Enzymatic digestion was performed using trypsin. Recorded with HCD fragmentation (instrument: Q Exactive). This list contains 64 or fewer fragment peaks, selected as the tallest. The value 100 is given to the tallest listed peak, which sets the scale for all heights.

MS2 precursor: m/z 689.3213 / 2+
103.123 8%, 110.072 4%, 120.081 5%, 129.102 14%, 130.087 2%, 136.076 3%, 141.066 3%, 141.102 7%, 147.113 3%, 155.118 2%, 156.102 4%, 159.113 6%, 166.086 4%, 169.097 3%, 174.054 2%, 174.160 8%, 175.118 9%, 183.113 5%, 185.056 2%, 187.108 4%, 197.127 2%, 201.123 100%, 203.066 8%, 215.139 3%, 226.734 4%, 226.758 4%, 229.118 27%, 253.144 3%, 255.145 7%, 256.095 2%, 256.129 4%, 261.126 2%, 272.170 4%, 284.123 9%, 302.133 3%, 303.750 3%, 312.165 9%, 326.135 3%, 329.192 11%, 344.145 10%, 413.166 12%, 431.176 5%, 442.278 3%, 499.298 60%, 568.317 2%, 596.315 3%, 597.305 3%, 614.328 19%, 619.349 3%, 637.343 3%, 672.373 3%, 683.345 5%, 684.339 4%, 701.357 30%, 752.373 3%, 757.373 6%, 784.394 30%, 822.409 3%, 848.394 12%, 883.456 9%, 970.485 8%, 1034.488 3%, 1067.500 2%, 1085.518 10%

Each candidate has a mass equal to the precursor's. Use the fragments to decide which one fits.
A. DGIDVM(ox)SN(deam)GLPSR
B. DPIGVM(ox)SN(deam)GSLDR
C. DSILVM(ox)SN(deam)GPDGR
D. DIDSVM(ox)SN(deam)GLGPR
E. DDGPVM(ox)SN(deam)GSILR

Answer: D
The counts of b and y ions that match are 1 for A, 1 for B, 2 for C, 12 for D and 1 for E.

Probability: 99%
Assigned peaks: internal SV-CO (159.113) | internal SV-H2O (169.097) | y1 (175.118) | internal DS-H2O (185.056) | internal SV (187.108) | a2 (201.123) | internal DS (203.066) | b2 (229.118) | y2-NH3 (255.145) | y2 (272.170) | internal DSV-H2O (284.123) | internal DSV (302.133) | y3-NH3 (312.165) | b3-H2O (326.135) | y3 (329.192) | b3 (344.145) | b4-H2O (413.166) | b4 (431.176) | y4 (442.278) | y5 (499.298) | y6 (614.328) | y7-H2O (683.345) | y7 (701.357) | y8-CH4SO (784.394) | y8 (848.394) | y9-CH4SO (883.456) | y10 (1034.488) | y11-CH4SO (1085.518)